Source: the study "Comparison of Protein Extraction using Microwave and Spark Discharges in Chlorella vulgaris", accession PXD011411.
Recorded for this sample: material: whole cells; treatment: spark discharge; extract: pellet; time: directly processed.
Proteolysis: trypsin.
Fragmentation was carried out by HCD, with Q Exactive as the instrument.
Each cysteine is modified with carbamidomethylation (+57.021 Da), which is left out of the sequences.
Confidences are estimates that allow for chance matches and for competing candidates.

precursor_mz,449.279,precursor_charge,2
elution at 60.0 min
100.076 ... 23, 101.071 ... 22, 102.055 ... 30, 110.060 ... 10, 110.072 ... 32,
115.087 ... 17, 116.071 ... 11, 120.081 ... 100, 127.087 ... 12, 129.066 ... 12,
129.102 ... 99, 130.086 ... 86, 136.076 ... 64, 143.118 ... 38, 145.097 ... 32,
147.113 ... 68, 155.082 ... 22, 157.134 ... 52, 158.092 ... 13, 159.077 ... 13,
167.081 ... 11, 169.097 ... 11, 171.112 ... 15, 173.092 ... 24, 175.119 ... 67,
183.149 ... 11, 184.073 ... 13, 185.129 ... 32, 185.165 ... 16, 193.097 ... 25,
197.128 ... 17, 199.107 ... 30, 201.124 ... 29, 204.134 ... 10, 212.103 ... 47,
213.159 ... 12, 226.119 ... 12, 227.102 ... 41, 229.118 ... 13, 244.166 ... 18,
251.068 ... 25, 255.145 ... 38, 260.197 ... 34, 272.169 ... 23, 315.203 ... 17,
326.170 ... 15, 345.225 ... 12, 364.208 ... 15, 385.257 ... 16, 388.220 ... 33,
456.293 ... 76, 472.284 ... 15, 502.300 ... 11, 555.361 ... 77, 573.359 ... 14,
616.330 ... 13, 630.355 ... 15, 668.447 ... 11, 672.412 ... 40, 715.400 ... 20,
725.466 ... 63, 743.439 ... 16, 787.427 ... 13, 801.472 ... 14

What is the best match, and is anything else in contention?
ATGLVALPR (prob. 0.99)

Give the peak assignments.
[(145.097, "a2"), (155.082, "b2-H2O"), (158.092, "y1-NH3"), (173.092, "b2"), (175.119, "y1"), (212.103, "b3-H2O"), (255.145, "y2-NH3"), (272.169, "y2"), (385.257, "y3"), (456.293, "y4"), (555.361, "y5"), (668.447, "y6"), (725.466, "y7")]

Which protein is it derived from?
Uncharacterized protein (D9Q98_003557, A0A9D4TU83), residues 291 to 299.

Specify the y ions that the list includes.
y1, y2, y3, y4, y5, y6 and y7.

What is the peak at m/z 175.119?
Ion y1 is the peak at m/z 175.119: the last residue (R), charge 1+.